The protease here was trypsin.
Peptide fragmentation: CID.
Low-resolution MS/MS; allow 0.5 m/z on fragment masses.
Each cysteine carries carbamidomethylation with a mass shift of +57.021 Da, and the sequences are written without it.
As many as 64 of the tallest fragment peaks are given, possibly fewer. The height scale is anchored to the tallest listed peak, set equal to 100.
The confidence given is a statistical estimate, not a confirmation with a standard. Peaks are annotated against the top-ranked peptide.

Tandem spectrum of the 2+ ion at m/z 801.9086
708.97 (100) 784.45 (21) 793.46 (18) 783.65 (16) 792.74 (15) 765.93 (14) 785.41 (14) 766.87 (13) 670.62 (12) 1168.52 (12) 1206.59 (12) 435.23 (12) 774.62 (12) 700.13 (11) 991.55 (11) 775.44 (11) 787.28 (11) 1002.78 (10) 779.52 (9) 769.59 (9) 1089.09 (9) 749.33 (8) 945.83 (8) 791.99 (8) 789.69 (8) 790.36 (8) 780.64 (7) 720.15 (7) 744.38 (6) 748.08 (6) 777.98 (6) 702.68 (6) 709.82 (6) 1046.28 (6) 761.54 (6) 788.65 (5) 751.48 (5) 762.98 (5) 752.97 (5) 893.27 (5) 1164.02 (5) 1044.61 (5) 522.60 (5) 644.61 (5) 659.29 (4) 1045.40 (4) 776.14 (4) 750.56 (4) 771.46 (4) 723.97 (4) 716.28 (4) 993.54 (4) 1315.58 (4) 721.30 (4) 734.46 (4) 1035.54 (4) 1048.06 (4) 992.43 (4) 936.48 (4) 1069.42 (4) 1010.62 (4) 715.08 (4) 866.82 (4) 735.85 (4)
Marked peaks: y(3) +FLR 435.23 | y(8) 991.55 | y(10) +SQ 1206.59 | y(12) 2+ +PL 708.97 | b(10) 1069.42 | b(11) +V 1168.52 | b(12) +F 1315.58 | precursor-H2O 2+ 792.74 | y(8) 13C 992.43
Suggested sequence: DAPLSQNDDLVFLR 0.99
Elemental formula: C70H111N19O24 | Calculated mass: 1601.8049 Da | Mass error: -1.4 ppm | Backbone bonds with an ion: 6 of 13 | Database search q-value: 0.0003 | Residues whose order the peaks leave open: D1-A2, P3-L4, S5-Q6, N7-L10, L13-R14